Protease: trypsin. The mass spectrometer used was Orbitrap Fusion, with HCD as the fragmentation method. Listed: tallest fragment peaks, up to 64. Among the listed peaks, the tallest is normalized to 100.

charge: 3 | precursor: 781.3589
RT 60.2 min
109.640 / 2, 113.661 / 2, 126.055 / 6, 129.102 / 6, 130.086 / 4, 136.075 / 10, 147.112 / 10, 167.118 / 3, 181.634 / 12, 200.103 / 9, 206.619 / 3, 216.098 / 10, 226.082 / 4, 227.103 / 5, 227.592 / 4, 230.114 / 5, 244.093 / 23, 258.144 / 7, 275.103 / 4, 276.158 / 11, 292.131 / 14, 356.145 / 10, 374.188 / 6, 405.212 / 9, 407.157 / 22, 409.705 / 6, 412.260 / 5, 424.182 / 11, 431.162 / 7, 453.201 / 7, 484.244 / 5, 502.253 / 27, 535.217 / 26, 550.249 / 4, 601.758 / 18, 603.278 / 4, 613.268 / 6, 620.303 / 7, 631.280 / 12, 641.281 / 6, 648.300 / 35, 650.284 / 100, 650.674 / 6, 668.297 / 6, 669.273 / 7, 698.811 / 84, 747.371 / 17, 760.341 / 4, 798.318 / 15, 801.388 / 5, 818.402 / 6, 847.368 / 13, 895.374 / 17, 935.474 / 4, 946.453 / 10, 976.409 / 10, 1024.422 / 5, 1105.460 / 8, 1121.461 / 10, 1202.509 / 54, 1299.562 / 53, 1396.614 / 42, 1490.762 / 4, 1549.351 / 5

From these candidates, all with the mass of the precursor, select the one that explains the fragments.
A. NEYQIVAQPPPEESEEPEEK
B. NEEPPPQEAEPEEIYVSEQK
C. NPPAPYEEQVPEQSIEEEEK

Answer: A
b and y ions matched: 21 for A, 3 for B and 2 for C.

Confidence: almost certain, 99%
Explained peaks:
- y1-H2O, 129.102
- y1-NH3, 130.086
- imm(Y), 136.075
- y1, 147.112
- internal-AQ, 200.103
- a2, 216.098
- b2-H2O, 226.082
- internal-PE, 227.103
- b2, 244.093
- y2-H2O, 258.144
- y2, 276.158
- internal-YQ, 292.131
- internal-PEE, 356.145
- internal-YQI, 405.212
- b3, 407.157
- y7^2+, 424.182
- internal-PPEE, 453.201
- y4-H2O, 484.244
- y4, 502.253
- b4, 535.217
- internal-PPPEE, 550.249
- y10^2+, 601.758
- a5, 620.303
- b5-NH3, 631.280
- y11-H2O^2+, 641.281
- b5, 648.300
- y11^2+, 650.284
- internal-PPEESE, 669.273
- y12^2+, 698.811
- b6, 747.371
- y6, 760.341
- b7-NH3, 801.388
- b7, 818.402
- y7, 847.368
- b8, 946.453
- y8, 976.409
- y9, 1105.460
- y10, 1202.509
- y11, 1299.562
- y12, 1396.614